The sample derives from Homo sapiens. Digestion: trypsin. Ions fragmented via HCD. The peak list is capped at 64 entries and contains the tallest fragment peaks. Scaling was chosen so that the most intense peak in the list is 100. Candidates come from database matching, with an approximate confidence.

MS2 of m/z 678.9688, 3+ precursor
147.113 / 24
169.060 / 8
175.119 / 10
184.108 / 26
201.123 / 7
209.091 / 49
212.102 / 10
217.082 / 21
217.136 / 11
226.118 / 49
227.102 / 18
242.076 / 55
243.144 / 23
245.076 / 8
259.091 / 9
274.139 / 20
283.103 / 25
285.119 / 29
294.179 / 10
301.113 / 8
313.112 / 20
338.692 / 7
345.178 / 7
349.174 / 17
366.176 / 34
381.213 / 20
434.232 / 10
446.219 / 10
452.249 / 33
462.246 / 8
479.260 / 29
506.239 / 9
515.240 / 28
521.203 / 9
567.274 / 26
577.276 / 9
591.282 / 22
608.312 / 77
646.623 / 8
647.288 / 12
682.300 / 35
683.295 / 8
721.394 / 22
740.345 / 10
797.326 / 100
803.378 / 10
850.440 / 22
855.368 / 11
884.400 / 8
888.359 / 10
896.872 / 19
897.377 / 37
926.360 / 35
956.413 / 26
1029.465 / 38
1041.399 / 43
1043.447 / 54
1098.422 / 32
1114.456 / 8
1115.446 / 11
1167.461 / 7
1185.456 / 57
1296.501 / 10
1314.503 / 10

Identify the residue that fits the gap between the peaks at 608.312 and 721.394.
Taking the difference yields 113.082, in agreement with leucine or isoleucine (L/I), residue mass 113.084.

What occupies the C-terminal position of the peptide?
Lysine (K)

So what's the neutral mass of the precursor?
Computed: 2033.885 Da. Method: (m/z − 1.00728) × 3.

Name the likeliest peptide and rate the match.
NKPGPNIESGN(+0.98)EDDDASFK
ID confidence: 99%

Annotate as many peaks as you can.
y1 147.113, internal PN-28 184.108, internal PN 212.102, internal ES 217.082, b2-17 226.118, b2 243.144, internal N(+0.98)E 245.076, y2 294.179, internal PGPN 366.176, y3 381.213, y4-18 434.232, y4 452.249, internal PGPNI 479.260, y9^2 521.203, y5 567.274, b6-17 591.282, b6 608.312, y6 682.300, b7 721.394, y7 797.326, b8 850.440, y17-17^2 888.359, y17^2 896.872, y17^2 isotope 897.377, y8 926.360, y9 1041.399, y10 1098.422, y11-18 1167.461, y11 1185.456, y12-18 1296.501, y12 1314.503

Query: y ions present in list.
y1, y2, y3, y4, y5, y6, y7, y8, y9, y10, y11, y12 and y17.

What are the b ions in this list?
b2, b6, b7 and b8.

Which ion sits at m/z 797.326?
The peak at m/z 797.326 comes from y7, that is, the last 7 residues (DDDASFK), charge 1+.

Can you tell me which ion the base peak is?
The identity of the m/z 797.326 peak is y7: the last 7 residues (DDDASFK), charge 1+.